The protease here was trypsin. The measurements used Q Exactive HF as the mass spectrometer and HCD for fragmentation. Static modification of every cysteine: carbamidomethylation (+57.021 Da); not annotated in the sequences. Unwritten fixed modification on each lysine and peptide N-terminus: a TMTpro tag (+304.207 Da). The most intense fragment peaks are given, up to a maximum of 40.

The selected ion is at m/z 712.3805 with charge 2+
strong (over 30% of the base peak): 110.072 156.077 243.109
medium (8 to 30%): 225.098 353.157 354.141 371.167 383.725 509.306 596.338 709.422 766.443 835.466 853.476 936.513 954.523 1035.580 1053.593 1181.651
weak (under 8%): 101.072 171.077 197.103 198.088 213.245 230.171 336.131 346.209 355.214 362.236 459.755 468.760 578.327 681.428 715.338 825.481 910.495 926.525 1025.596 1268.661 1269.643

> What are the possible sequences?
GFSLGSTVQSH
Assignment confidence: 0.99

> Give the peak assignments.
Q immonium 101.072
H immonium 110.072
y1 156.077
y2-H2O 225.098
y2 243.109
y3-H2O 353.157
y3-NH3 354.141
b1 362.236
y3 371.167
b2 509.306
b3-H2O 578.327
b3 596.338
a4 681.428
b4 709.422
y7 715.338
b5 766.443
a6 825.481
b6-H2O 835.466
b6 853.476
a7 926.525
b7-H2O 936.513
b7 954.523
a8 1025.596
b8-H2O 1035.580
b8 1053.593
b9 1181.651

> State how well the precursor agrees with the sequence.
Expected m/z 712.3787; deviation +2.6 ppm.

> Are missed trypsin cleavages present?
No, none.

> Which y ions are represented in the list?
y1, y2, y3 and y7.

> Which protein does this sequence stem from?
Guanylate-binding protein 1 (GBP1, P32455), residues 64 to 74.